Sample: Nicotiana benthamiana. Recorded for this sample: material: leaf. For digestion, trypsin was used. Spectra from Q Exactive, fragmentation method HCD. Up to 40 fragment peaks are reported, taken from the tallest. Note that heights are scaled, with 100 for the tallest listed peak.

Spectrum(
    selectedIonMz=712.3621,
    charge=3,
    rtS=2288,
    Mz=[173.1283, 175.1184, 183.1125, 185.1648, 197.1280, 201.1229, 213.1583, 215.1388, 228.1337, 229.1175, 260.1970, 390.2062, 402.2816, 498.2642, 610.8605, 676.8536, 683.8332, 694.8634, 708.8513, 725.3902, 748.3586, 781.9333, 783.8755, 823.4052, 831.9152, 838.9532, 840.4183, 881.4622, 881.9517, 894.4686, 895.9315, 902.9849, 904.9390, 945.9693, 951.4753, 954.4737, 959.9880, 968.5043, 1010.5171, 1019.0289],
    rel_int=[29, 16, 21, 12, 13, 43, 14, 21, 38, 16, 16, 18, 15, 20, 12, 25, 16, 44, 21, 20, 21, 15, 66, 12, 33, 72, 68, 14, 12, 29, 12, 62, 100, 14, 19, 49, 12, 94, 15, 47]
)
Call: AGVVEIAEVIYNRDTDQSR 90%
PTMs: none; Formula: C90H147N27O33; Calculated monoisotopic mass: 2134.0655 Da; Error: -0.5 ppm; Share of listed intensity explained: 34%; Peptide ends: one end was not made by the enzyme; Residues whose order the peaks leave open: A1-V3, V9-D16, Q17-S18
Annotated peaks: 175.1184 is y1; 228.1337 is b3; 390.2062 is y3; 683.8332 is y11(2+); 748.3586 is y12(2+); 783.8755 is y13(2+); 840.4183 is y14(2+); 895.9315 is y15-H2O(2+); 904.9390 is y15(2+); 954.4737 is y16(2+)